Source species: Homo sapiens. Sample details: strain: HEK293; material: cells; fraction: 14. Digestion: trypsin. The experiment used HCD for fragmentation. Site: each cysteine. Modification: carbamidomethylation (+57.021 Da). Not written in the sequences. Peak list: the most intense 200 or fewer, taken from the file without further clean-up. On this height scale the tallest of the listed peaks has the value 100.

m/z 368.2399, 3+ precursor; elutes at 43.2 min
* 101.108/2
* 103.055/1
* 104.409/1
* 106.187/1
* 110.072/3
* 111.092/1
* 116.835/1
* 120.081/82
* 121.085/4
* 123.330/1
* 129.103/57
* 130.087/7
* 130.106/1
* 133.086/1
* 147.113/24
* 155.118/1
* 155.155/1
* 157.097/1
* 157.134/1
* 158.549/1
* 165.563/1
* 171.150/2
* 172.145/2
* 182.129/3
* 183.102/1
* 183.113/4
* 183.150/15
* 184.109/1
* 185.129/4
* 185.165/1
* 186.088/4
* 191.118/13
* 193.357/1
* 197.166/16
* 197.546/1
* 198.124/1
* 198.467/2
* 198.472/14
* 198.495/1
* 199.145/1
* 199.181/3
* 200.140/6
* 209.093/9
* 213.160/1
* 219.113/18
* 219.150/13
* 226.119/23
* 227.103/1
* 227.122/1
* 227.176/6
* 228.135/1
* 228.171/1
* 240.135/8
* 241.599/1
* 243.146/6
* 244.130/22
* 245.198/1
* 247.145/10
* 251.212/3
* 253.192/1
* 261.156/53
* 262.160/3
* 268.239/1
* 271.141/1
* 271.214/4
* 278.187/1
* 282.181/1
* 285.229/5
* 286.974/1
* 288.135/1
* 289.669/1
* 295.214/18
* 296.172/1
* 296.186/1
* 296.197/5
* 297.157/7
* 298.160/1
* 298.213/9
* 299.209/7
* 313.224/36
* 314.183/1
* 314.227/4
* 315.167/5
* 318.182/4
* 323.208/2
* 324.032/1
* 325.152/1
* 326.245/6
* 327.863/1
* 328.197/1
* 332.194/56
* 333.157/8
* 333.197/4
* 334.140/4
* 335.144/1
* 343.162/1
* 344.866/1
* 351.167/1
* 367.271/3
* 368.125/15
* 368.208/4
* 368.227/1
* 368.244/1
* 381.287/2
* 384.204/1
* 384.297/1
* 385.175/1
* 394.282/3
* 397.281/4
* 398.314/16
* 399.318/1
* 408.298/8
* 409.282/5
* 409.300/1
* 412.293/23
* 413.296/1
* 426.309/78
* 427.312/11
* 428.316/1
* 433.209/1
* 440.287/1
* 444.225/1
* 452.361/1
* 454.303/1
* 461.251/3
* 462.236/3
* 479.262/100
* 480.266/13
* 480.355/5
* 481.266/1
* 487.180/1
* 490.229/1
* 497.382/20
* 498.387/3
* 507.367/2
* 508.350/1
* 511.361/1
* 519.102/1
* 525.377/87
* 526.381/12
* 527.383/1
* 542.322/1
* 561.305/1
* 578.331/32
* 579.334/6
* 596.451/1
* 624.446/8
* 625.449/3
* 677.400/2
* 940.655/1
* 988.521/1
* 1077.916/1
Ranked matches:
1. KAILVVFANK, 99%
Modified residues: none
Elemental formula: C53H91N13O12
Calculated monoisotopic mass: 1101.6910 Da
Share of listed intensity explained: 81%
Protein: ADP-ribosylation factor-like protein 1 (ARL1, P40616)
Residues: 118-127
Taxon: Homo sapiens
Order not fixed by the main ion series: K1-A2
Interpreted peaks: 101.108 is a1 | 120.081 is imm F | 121.085 is imm F 13C | 129.103 is y1-H2O | 130.087 is y1-NH3 | 130.106 is y1-H2O 13C | 147.113 is y1 | 157.134 is int(AI-CO) | 171.150 is int(VV-CO) | 172.145 is a2 | 182.129 is b2-H2O | 183.113 is b2-NH3 | 185.129 is int(AI) | 185.165 is int(LV-CO) | 186.088 is int(AN) | 191.118 is int(FA-CO) | 199.145 is int(VV) | 199.181 is int(IL-CO) | 200.140 is b2 | 213.160 is int(LV) | 219.113 is int(FA) | 219.150 is int(VF-CO) | 227.176 is int(IL) | 240.135 is y4^2+ | 243.146 is y2-H2O | 244.130 is y2-NH3 | 247.145 is int(VF) | 261.156 is y2 | 262.160 is y2 13C | 285.229 is a3 | 289.669 is y5^2+ | 295.214 is b3-H2O | 296.197 is b3-NH3 | 298.213 is int(AIL) | 313.224 is b3 | 314.183 is y3-H2O | 314.227 is b3 13C | 315.167 is y3-NH3 | 318.182 is int(VFA) | 326.245 is int(ILV) | 332.194 is y3 | 333.157 is int(FAN) | 333.197 is y3 13C | 397.281 is int(AILV) | 398.314 is a4 | 399.318 is a4 13C | 408.298 is b4-H2O | 409.282 is b4-NH3 | 409.300 is b4-H2O 13C | 426.309 is b4 | 427.312 is b4 13C | 428.316 is b4 13C2 | 461.251 is y4-H2O | 462.236 is y4-NH3 | 479.262 is y4 | 480.266 is y4 13C | 481.266 is y4 13C2 | 497.382 is a5 | 498.387 is a5 13C | 507.367 is b5-H2O | 508.350 is b5-NH3 | 525.377 is b5 | 526.381 is b5 13C | 527.383 is b5 13C2 | 561.305 is y5-NH3 | 578.331 is y5 | 579.334 is y5 13C | 596.451 is a6 | 624.446 is b6 | 625.449 is b6 13C | 677.400 is y6